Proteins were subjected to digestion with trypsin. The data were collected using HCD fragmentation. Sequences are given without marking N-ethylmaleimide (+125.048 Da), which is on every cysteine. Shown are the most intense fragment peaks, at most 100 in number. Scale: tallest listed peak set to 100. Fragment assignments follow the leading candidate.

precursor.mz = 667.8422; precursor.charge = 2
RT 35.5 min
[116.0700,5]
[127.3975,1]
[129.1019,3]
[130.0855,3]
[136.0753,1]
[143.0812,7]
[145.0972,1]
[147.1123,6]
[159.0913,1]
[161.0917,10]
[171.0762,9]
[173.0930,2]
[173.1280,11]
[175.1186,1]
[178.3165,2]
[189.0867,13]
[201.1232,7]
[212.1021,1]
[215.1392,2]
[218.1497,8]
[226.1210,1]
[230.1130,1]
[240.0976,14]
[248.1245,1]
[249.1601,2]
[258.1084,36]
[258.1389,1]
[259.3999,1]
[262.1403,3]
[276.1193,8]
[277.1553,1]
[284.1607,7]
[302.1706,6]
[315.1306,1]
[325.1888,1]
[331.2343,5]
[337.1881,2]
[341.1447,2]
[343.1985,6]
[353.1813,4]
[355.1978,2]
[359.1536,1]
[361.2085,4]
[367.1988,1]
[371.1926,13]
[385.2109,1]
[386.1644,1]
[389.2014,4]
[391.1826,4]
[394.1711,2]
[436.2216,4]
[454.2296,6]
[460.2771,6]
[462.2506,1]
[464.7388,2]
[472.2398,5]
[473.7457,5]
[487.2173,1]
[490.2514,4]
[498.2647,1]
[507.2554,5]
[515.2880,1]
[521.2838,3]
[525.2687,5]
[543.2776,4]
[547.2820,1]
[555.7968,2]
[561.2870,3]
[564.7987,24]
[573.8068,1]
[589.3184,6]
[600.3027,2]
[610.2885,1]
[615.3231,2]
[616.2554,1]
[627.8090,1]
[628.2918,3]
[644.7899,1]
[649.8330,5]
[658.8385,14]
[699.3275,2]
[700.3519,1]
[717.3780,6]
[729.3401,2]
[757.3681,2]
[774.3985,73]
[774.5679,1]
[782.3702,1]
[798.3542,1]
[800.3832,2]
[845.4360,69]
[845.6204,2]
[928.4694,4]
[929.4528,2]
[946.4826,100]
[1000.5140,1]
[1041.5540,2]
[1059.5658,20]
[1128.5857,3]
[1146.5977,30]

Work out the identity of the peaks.
147.11 -> y1 +K, 218.15 -> y2 +A, 331.23 -> y3 +L, 460.28 -> y4 +E, 589.32 -> y5 +E, 717.38 -> y6 +Q, 774.40 -> y7 +G, 845.44 -> y8 +A, 946.48 -> y9 +T, 473.75 -> y9²⁺, 1059.57 -> y10 +L, 1146.60 -> y11 +S, 573.81 -> y11²⁺, 189.09 -> b2 +ST, 276.12 -> b3 +S, 389.20 -> b4 +L, 490.25 -> b5 +T, 561.29 -> b6 +A, 129.10 -> y1-H2O, 130.09 -> y1-NH3, 201.12 -> y2-NH3, 700.35 -> y6-NH3, 757.37 -> y7-NH3, 928.47 -> y9-H2O, 929.45 -> y9-NH3, 464.74 -> y9-H2O²⁺, 1041.55 -> y10-H2O, 521.28 -> y10-H2O²⁺, 1128.59 -> y11-H2O, 564.80 -> y11-H2O²⁺, 615.32 -> y12-H2O²⁺, 171.08 -> b2-H2O, 258.11 -> b3-H2O, 371.19 -> b4-H2O, 472.24 -> b5-H2O, 543.28 -> b6-H2O, 600.30 -> b7-H2O, 729.34 -> b8-NH3, 161.09 -> a2, 248.12 -> a3, 361.21 -> a4, 658.84 -> parent-H2O²⁺, 145.10 -> int(TA-CO), 173.09 -> int(TA), 212.10 -> int(TAG-H2O), 215.14 -> int(LT), 230.11 -> int(TAG), 284.16 -> int(TSL-H2O), 302.17 -> int(TSL), 315.13 -> int(GQE), 343.20 -> int(LTAG), 386.16 -> int(AGQE)

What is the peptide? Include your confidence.
STSLTAGQEELAK
Confidence in the match: very strong, 99%

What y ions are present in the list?
y1, y2, y3, y4, y5, y6, y7, y8, y9, y10 and y11.

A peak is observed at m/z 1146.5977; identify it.
The peak at m/z 1146.5977 comes from y11, that is, the last 11 residues (SLTAGQEELAK), charge 1+.

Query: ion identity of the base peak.
The annotation at m/z 946.4826 is y9, which stands for the last 9 residues (TAGQEELAK), charge 1+.

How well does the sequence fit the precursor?
Error -2.0 ppm vs. calculated m/z 667.8435.